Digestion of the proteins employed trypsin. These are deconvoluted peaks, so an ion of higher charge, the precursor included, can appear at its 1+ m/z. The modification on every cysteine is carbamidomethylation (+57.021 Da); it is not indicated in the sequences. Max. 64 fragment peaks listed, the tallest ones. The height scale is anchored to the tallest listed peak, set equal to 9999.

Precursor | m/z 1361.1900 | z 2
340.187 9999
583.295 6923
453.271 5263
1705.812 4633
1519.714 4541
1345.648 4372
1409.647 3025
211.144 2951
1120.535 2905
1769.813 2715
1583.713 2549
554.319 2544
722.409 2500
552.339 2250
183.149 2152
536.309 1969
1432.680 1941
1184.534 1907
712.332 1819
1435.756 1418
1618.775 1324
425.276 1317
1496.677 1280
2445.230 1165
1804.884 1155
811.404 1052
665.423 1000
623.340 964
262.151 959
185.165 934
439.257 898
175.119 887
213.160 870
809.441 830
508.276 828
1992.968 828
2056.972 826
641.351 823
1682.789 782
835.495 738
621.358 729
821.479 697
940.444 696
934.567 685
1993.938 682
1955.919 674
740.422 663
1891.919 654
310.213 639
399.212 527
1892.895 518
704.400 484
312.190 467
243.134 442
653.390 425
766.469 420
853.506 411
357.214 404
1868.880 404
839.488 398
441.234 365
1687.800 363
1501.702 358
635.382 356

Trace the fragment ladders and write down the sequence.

The precursor's neutral mass is 2720.365 Da, given m/z 1361.1900 and charge 2+.

From the C-terminus, the y series, with water plus one proton (19.018) as its origin:
y1 175.119: +156.101 = R
y2 262.151: +87.032 = S
y3 399.212: +137.061 = H
y5 583.295: +184.083 = tentatively P + S, order unknown
y6 712.332: +129.037 = E
y7 811.404: +99.072 = V
y8 940.444: +129.040 = E
y10 1184.534: +244.090 = tentatively M(+15.99) + P, order unknown
y12 1409.647: +225.113 = tentatively P + Q, order unknown
y13 1496.677: +87.030 = S
y14 1583.713: +87.036 = S
y15 1682.789: +99.076 = V
y16 1769.813: +87.024 = S
y17 1868.880: +99.067 = V
y18 1955.919: +87.039 = S
y19 2056.972: +101.053 = T
From the last y ion to the intact peptide (MH+): 664.40 = a gap (residues unknown)

Stepping through the b ions from the N-terminus, beginning from a proton (1.007):
b2 213.160: +212.153 = tentatively L/I + V, order unknown
b3 310.213: +97.053 = P
b5 552.339: +242.126 = tentatively E + L/I, or K + N, order unknown
b6 665.423: +113.084 = L/I
b7 766.469: +101.046 = T
b8 853.506: +87.037 = S

That gives [212.153]P[242.126]LTSVSVSS[225.113][244.090]EVE[184.083]HSR; these steps do not settle the rest. Each L may be isoleucine.

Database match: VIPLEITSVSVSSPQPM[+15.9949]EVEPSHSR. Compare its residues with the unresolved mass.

212.153 Da is VI, whose residues add up to 212.152.
242.126 Da is LE, whose residues add up to 242.127.
225.113 Da is PQ, whose residues add up to 225.111.
244.090 Da is PM[+15.9949], whose residues add up to 244.088.
184.083 Da is PS, whose residues add up to 184.085.
Its calculated mass is 2720.369 Da, and the precursor gives 2720.365.

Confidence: firm
Fragment annotation:
  175.119 y1 +R
  262.151 y2 +S
  399.212 y3 +H
  583.295 y5 +PS
  712.332 y6 +E
  811.404 y7 +V
  940.444 y8 +E
  1184.534 y10 +PM[+15.9949]
  1409.647 y12 +PQ
  1496.677 y13 +S
  1583.713 y14 +S
  1682.789 y15 +V
  1769.813 y16 +S
  1868.880 y17 +V
  1955.919 y18 +S
  2056.972 y19 +T
  213.160 b2 +VI
  310.213 b3 +P
  552.339 b5 +LE
  665.423 b6 +I
  766.469 b7 +T
  853.506 b8 +S
  1120.535 y10-CH4SO
  1345.648 y12-CH4SO
  1432.680 y13-CH4SO
  1519.714 y14-CH4SO
  1618.775 y15-CH4SO
  1705.812 y16-CH4SO
  1804.884 y17-CH4SO
  1891.919 y18-CH4SO
  1992.968 y19-CH4SO
  2445.230 y23-CH4SO
  835.495 b8-H2O
  934.567 b9-H2O
  185.165 a2
  340.187 int(PLE)
  453.271 int(IPLE)
  554.319 int(PLEIT)
  641.351 int(PLEITS)